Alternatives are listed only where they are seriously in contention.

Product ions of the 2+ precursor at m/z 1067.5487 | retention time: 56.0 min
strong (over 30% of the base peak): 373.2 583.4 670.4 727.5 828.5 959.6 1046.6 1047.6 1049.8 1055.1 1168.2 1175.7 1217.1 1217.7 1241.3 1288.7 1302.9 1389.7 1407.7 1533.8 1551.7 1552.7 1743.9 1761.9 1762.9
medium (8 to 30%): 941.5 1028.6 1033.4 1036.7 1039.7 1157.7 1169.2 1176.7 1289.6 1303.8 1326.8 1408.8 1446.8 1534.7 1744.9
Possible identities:
1) TVITATQMLESMTGSPLPTR, 90%
Formula: C90H156N24O31S2 | Error: +0.9 ppm | Intensity explained: 61% | Backbone bonds with an ion: 7 of 19 | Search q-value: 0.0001 | Species: Chlamydomonas reinhardtii | Measured neutral mass: 2133.083 Da | Order not fixed by the main ion series: T1-M8, L9-E10, S11-M12, P16-L17, P18-R20
Ion assignments:
373.2 → y3
583.4 → y5
670.4 → y6
727.5 → y7
828.5 → y8
1046.6 → y10
1288.7 → y12
1407.7 → b13
1551.7 → b15
1761.9 → b17
1028.6 → y10-H2O
1157.7 → b11-H2O
1389.7 → b13-H2O
1446.8 → b14-H2O
1533.8 → b15-H2O
1743.9 → b17-H2O
941.5 → b9-H2O or y9-H2O
959.6 → b9 or y9
1175.7 → y11 or b11
1047.6 → y10 isotope
1408.8 → b13 isotope
1552.7 → b15 isotope
1762.9 → b17 isotope

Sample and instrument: Sampled organism(s): Chlamydomonas reinhardtii. The sample: run type: fraction series; material: whole cells; fraction: 50. Protease for the digest: trypsin. Tandem mass spectra were obtained by CID. Fragment tolerance: 0.5 m/z.